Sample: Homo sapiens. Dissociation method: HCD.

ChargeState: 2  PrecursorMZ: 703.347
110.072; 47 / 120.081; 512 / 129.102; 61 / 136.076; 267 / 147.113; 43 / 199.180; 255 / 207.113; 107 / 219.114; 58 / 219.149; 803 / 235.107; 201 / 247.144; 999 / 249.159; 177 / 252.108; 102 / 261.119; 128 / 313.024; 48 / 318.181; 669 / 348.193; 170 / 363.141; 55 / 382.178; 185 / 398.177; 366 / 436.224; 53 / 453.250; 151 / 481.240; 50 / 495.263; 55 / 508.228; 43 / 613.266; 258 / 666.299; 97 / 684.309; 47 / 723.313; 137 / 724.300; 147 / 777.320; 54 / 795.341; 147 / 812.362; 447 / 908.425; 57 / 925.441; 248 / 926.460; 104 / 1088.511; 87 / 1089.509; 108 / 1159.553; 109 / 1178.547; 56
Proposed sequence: VFAYIAQSQHNQ
Match probability: 99%
Also possible: none close
Cleavages seen: 7 of 11
From protein: Low density lipoprotein receptor adapter protein 1 (LDLRAP1, Q5SW96)
Position in protein: 128-139
Precursor neutral mass: 1404.679 Da
Marked peaks:
b2	247.144
a2	219.149
b3	318.181
immonium F	120.081
y7	812.362
y3	398.177
immonium Y	136.076
y5	613.266
y8	925.441
AY internal	235.107
FAY internal	382.178
AYI internal	348.193
a4	453.250
y6-NH3	724.300
y7-NH3	795.341
y6-H2O	723.313
y2	261.119
y10	1159.553
y9 13C	1089.509
AY-CO internal	207.113
HN internal	252.108
y9	1088.511
FA internal	219.114
y8-NH3	908.425
FAYI internal	495.263
b4	481.240
immonium H	110.072
y4-H2O	508.228